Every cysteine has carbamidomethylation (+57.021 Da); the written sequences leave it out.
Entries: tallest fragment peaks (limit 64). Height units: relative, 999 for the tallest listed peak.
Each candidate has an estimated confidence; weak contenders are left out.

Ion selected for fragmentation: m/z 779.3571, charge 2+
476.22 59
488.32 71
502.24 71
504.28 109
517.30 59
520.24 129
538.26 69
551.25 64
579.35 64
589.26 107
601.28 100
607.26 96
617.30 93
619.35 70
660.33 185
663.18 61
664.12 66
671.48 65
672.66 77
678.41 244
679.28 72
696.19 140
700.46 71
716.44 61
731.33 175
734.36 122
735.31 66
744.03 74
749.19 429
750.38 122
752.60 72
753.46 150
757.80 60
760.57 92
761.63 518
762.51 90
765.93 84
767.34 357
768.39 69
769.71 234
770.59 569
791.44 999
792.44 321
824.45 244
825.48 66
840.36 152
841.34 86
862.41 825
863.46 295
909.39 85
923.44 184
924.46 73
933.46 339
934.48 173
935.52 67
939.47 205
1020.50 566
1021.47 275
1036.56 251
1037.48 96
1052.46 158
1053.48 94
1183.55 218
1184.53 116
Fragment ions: 579.35 y5+ | 791.44 y7+ | 862.41 y8+ | 933.46 y9+ | 1020.50 y10+ | 1183.55 y11+ | 671.48 y13++ | 538.26 b5+ | 696.19 b7+ | 767.34 b8+ | 520.24 b5-H2O+ | 607.26 b6-H2O+ | 770.59 parent-H2O++ | 768.39 b8+ isotope | 792.44 y7+ isotope | 863.46 y8+ isotope | 934.48 y9+ isotope | 1021.47 y10+ isotope | 1184.53 y11+ isotope
ID: SEGTYSAAPDDAVFK, firm
PTMs: none
Explained intensity: 50%
Bond coverage: 7 of 14
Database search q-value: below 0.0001
Precursor neutral mass: 1556.700 Da
Order not shown by the fragments: S1-E2, G3-T4, P9-D10, D11-K15

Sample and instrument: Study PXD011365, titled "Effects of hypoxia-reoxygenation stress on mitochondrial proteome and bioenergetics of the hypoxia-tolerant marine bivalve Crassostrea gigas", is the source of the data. Sample from Magallana gigas. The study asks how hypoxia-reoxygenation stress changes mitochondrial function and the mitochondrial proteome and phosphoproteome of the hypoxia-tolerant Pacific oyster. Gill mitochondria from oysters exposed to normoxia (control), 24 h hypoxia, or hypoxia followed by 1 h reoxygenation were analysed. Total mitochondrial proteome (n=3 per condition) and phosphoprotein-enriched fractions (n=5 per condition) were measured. Experimental condition: material: gill mitochondria; extract: phosphoprotein-enriched mitochondrial proteins. Proteolytic enzyme: trypsin. Expect fragment mass errors of up to 0.5 m/z.